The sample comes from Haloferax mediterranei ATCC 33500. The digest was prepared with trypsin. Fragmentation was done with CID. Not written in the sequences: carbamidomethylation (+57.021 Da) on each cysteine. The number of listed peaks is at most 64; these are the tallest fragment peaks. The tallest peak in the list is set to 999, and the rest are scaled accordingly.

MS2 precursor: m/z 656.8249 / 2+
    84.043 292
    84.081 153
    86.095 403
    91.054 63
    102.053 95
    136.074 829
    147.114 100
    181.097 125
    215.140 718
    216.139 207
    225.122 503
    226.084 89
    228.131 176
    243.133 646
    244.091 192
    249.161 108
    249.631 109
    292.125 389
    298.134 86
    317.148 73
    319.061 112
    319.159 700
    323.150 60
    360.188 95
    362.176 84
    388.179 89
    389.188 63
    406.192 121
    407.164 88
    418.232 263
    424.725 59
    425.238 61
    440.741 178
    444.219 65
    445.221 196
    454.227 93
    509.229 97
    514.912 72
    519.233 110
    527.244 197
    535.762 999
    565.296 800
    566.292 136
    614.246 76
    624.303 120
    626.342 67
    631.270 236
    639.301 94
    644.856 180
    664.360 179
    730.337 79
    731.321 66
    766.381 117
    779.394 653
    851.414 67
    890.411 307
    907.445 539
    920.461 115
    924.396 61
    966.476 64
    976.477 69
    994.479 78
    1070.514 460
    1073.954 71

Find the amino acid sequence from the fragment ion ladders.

The precursor ion at m/z 656.8249 carries charge 2+, so its neutral mass is 1311.635 Da.

With water plus a proton (19.018) as the starting point, the y ladder from the C-terminus reads:
y1 147.114: +128.096 = K
y3 319.159: +172.045 = possibly D + G
y4 418.232: +99.073 = V
y5 565.296: +147.064 = F
y6 664.360: +99.064 = V
y7 779.394: +115.034 = D
y8 907.445: +128.051 = Q
y9 1070.514: +163.069 = Y
How far from the last y ion to MH+? 242.13 = possibly E + L/I, or K + N

With a proton (1.007) as the starting point, the b ladder from the N-terminus reads:
b2 243.133: +242.126 = possibly E + L/I, or K + N
b3 406.192: +163.059 = Y
b? 994.479: +588.287 = residues left unassigned
Step from the last b ion to MH+ less water: 300.15 = residues left unassigned

The steps fix {242.126}YQDVFV{172.045}K, where a mass stands for residues that they leave open.

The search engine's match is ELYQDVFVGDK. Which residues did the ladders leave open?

EL accounts for the 242.126 gap (calc. 242.127).
GD accounts for the 172.045 gap (calc. 172.048).
Total: 1311.635 Da calculated, 1311.635 Da from the precursor.

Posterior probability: 0.99
Fragment matches: {"84.043": "imm E-H2O", "84.081": "imm K-NH3", "86.095": "imm L/I", "102.053": "a1", "136.074": "imm Y", "147.114": "y1", "215.140": "a2", "225.122": "b2-H2O", "243.133": "b2", "244.091": "int. QD", "292.125": "int. YQ", "319.159": "y3", "406.192": "b3", "418.232": "y4", "445.221": "y8-H2O²⁺", "454.227": "y8²⁺", "527.244": "y9-NH3²⁺", "535.762": "y9²⁺", "565.296": "y5", "631.270": "b5-H2O", "664.360": "y6", "730.337": "b6-H2O", "731.321": "b6-NH3", "779.394": "y7", "890.411": "y8-NH3", "907.445": "y8", "976.477": "b8-H2O", "994.479": "b8", "1070.514": "y9"}